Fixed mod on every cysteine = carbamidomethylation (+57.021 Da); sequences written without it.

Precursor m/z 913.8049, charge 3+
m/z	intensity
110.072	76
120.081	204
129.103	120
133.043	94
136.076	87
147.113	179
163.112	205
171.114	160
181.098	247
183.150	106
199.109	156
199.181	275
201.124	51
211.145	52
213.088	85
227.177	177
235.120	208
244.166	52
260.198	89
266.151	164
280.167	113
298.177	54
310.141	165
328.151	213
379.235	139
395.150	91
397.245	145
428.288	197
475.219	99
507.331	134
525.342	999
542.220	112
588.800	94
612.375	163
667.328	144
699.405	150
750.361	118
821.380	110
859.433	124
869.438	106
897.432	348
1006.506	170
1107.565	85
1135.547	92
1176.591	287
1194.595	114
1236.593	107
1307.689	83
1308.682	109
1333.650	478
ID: LLEPHCFPLSLVPTEFCSSPPALK
Probability correct: 99%
Mods: only the fixed ones; Error: +4.3 ppm; Bonds covered: 17 of 23; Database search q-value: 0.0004; Protein match: Complement component C7 (C7, A0A9L0TLN0); Position in protein: 768-791; Taxon: Equus caballus; Stretches of unproven order: E3-C6, P8-L9, P21-A22
Annotated peaks:
- 110.072: H immonium
- 120.081: F immonium
- 129.103: y1-H2O
- 133.043: C(cam) immonium
- 147.113: y1
- 171.114: int PT-CO
- 181.098: int PT-H2O
- 183.150: int PL-CO
- 199.109: int PT
- 199.181: a2
- 201.124: int LS
- 211.145: int PL
- 227.177: b2
- 235.120: int PH
- 260.198: y2
- 266.151: int PPA
- 298.177: y6-NH3++
- 310.141: int PTE-H2O
- 328.151: int PTE
- 379.235: int PPAL
- 395.150: int PHC
- 397.245: int SLVP
- 428.288: y4
- 475.219: int PTEF
- 525.342: y5
- 542.220: int PHCF
- 588.800: b10-H2O++
- 612.375: y6
- 667.328: y12++
- 699.405: y7
- 750.361: b6
- 859.433: y8
- 869.438: a7
- 897.432: b7
- 1006.506: y9
- 1107.565: b9
- 1135.547: y10
- 1176.591: b10-H2O
- 1194.595: b10
- 1236.593: y11
- 1307.689: b11
- 1308.682: b11 isotope
- 1333.650: y12

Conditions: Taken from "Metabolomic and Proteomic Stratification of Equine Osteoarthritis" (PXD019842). This sample is of Equus caballus origin. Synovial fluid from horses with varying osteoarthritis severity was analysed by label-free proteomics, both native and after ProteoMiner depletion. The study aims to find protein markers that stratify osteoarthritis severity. Recorded for this sample: material: synovial fluid; extract: native (no depletion). The proteins had been digested by trypsin. Data acquired on Q Exactive.